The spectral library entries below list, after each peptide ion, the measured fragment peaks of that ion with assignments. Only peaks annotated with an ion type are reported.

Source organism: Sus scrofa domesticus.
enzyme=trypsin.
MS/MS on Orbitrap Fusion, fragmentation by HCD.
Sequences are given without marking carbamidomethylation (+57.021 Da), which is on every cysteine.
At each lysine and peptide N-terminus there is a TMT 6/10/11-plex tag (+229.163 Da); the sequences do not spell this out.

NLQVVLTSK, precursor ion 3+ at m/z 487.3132
101.07	19	immonium Q
187.14	21	LT-CO internal
215.14	20	LT internal
230.17	253	tag ion
316.22	20	a1
344.21	256	b1
376.28	263	y1
429.30	82	a2
445.30	22	y2-H2O
457.30	306	b2
463.31	367	y2
546.34	20	y3-H2O
557.36	101	a3
564.35	469	y3
585.35	999	b3
656.43	115	a4
659.43	55	y4-H2O
667.40	19	b4-NH3
677.44	245	y4
684.42	557	b4
755.49	24	a5
758.50	18	y5-H2O
776.51	39	y5
783.49	158	b5
Confidence in the match: 0.99

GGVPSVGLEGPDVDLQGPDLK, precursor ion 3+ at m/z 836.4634
187.11	178	SV internal
213.09	277	PD internal
230.17	999	tag ion
270.11	323	GPD internal
344.21	226	b2
376.28	846	y1
415.29	242	a3
427.18	189	PDVD internal
443.28	621	b3
489.36	613	y2
627.37	245	b5
701.44	294	y4
726.44	221	b6
758.46	743	y5
783.46	506	b7
869.50	160	y6-NH3
896.54	276	b8
1025.58	312	b9
Confidence in the match: 0.99

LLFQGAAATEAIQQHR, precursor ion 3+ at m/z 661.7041
101.07	188	immonium Q
110.07	368	immonium H
120.08	551	immonium F
175.12	601	y1
230.17	927	tag ion
315.26	158	a1
343.25	358	b1
440.24	231	y3
456.34	999	b2
568.29	466	y4
603.41	664	b3
681.38	484	y5
731.46	227	b4
752.42	792	y6
771.46	152	b5-NH3
788.48	980	b5
859.52	611	b6
881.46	483	y7
930.56	334	b7
982.51	421	y8
1053.54	342	y9
1124.58	214	y10
Confidence in the match: 0.99

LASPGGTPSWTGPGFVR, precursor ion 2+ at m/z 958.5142
120.08	55	immonium F
175.12	200	y1
230.17	999	tag ion
315.26	265	a1
343.25	450	b1
386.30	124	a2
414.29	467	b2
473.33	153	a3
483.31	52	b3-H2O
501.32	437	b3
575.33	51	y5
615.32	49	y6-NH3
632.35	59	y6
712.42	59	b6
733.40	59	y7
785.47	70	a7
813.46	118	b7
949.52	78	parent-H2O^2
950.01	73	parent-NH3^2
1103.56	153	y10
1415.70	151	y14
1502.74	48	y15
Confidence in the match: 0.99

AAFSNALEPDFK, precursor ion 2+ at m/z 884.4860
120.08	137	immonium F
230.17	999	tag ion
273.21	176	a1
301.21	384	b1
344.25	106	a2
372.24	323	b2
376.28	360	y1
519.31	192	b3
523.34	795	y2
606.34	175	b4
720.39	272	b5
735.42	850	y4
763.43	106	a6
791.42	414	b6
864.46	159	y5
904.51	263	b7
977.55	109	y6
1033.55	366	b8
Confidence in the match: 0.99

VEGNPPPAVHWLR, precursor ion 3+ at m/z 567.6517
102.05	90	immonium E
110.07	512	immonium H
175.12	348	y1
230.17	977	tag ion
301.24	116	a1
306.17	84	y4^2
324.14	82	HW internal
329.24	145	b1
439.75	130	y7^2
458.28	141	b2
474.28	78	y3
487.31	83	a3
488.28	139	y8^2
515.30	252	b3
601.35	301	a4
611.34	161	y4
629.34	999	b4
781.44	78	y6
861.47	66	y7-NH3
878.50	582	y7
975.55	217	y8
Confidence in the match: 0.99